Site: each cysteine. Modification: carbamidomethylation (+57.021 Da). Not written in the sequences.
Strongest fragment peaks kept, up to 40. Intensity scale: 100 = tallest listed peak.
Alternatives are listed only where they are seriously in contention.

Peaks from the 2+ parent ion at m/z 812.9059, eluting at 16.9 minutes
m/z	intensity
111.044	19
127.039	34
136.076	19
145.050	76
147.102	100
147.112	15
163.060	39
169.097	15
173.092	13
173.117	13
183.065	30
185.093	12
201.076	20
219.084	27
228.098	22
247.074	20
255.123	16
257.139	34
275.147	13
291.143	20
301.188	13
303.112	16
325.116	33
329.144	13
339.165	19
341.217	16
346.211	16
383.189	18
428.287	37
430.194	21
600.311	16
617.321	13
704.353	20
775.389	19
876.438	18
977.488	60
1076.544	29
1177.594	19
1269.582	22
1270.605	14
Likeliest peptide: SSATTTVTTASAAEAQK (prob. 99%)
Monoisotopic mass: 1623.7952 Da; Matched intensity: 27%; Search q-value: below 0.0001; Taxon: Chlamydomonas reinhardtii; Observed mass: 1623.797 Da; Order not shown by the fragments: S1-T5, A12-E14, A15-Q16
Identified fragments:
111.044	19	unknown
127.039	34	unknown
136.076	19	unknown
145.050	76	unknown
147.102	100	unknown
147.112	15	y1+
163.060	39	unknown
169.097	15	unknown
173.092	13	unknown
173.117	13	unknown
183.065	30	unknown
185.093	12	unknown
201.076	20	unknown
219.084	27	unknown
228.098	22	b3-H2O+
247.074	20	unknown
255.123	16	unknown
257.139	34	unknown
275.147	13	unknown
291.143	20	unknown
301.188	13	unknown
303.112	16	unknown
325.116	33	unknown
329.144	13	b4-H2O+
339.165	19	unknown
341.217	16	unknown
346.211	16	y3+
383.189	18	unknown
428.287	37	unknown
430.194	21	b5-H2O+
600.311	16	unknown
617.321	13	y6+
704.353	20	y7+
775.389	19	y8+
876.438	18	y9+
977.488	60	y10+
1076.544	29	y11+
1177.594	19	y12+
1269.582	22	unknown
1270.605	14	unknown

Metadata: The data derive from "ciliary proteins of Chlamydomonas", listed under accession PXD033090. Source organism: Chlamydomonas reinhardtii. The sample: strain: 21gr (CC-1690, mt+); genotype: wild type; material: cilia. Proteins were subjected to digestion with trypsin. Instrument = Q Exactive HF; fragmentation = HCD.